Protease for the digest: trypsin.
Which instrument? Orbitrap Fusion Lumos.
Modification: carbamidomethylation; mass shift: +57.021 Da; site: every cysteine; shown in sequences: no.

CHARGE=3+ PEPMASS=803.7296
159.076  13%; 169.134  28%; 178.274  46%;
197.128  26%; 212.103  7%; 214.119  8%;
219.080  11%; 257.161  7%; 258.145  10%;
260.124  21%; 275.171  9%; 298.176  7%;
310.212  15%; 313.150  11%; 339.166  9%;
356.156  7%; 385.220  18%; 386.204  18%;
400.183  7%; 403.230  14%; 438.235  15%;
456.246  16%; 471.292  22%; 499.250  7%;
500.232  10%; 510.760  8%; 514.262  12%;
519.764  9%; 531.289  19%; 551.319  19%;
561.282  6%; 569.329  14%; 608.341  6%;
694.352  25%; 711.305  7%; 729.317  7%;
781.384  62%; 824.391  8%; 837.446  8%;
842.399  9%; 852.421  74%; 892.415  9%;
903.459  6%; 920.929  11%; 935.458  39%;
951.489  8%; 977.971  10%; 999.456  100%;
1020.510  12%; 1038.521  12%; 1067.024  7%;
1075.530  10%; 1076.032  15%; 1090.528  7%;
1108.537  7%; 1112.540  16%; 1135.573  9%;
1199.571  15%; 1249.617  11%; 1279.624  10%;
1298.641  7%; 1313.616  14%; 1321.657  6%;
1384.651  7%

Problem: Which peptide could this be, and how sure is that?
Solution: SATPVLGPNSTANSIM(ox)ASYQQQK (99%)

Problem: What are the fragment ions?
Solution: y8 = 999.456, y7 = 852.421, y6 = 781.384, y8-CH4SO = 935.458, int PV-CO = 169.134, int PV = 197.128, y5 = 694.352, b3 = 260.124, y4 = 531.289, b6-H2O = 551.319, y3-NH3 = 386.204, y3-H2O = 385.220, b5 = 456.246, y9 = 1112.540, b5-H2O = 438.235, int PVL = 310.212, y20²⁺+i = 1076.032, y10 = 1199.571, y11 = 1313.616, b6 = 569.329, y3 = 403.230, b2 = 159.076, y4-NH3 = 514.262, y17²⁺ = 920.929, int M(ox)A = 219.080, y11-CH4SO = 1249.617, y2-NH3 = 258.145, y20²⁺ = 1075.530, y8²⁺ = 500.232, b14-H2O = 1279.624, b4-H2O = 339.166, y10-CH4SO = 1135.573, y2 = 275.171, y16²⁺ = 892.415, b9 = 837.446, y12 = 1384.651, int TPV = 298.176, int PNST = 400.183, y20-NH3²⁺ = 1067.024, int PN = 212.103, int GPNS = 356.156, y2-H2O = 257.161, b7-H2O = 608.341

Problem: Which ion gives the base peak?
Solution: It is y8 at m/z 999.456: the last 8 residues (MASYQQQK), charge 1+.